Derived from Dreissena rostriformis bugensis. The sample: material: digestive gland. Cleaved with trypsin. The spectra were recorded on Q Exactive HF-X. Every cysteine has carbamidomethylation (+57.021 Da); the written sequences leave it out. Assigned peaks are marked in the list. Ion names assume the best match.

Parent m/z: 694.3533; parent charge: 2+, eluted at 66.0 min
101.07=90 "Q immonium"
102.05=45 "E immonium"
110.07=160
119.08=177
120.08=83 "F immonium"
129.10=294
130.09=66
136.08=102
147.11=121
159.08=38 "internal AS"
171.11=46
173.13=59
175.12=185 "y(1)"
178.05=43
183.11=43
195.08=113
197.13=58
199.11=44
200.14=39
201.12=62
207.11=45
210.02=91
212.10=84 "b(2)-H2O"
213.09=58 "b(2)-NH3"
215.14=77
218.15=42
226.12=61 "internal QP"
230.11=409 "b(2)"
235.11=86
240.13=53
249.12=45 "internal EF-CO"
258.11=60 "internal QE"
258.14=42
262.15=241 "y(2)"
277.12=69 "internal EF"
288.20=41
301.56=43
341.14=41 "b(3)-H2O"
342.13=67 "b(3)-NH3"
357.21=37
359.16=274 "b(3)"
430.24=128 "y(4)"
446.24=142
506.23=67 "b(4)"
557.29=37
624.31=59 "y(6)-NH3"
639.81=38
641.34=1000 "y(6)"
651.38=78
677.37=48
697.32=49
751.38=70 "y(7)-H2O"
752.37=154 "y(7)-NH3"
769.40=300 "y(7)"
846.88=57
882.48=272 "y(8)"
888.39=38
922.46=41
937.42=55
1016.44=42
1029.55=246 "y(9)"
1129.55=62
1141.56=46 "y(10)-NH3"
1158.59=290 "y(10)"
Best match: TQEFLQPNPASR, secure
Modified residues: none
Formula: C60H94N18O20
Error: +2.1 ppm
Share of listed intensity explained: 63%
Bond coverage: 8 of 11
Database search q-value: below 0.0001
Protein match: Uncharacterized protein (DPMN_109812, A0A9D4KBR0)
Neutral mass: 1386.692 Da
Residues whose order the peaks leave open: T1-Q2, P7-N8, P9-A10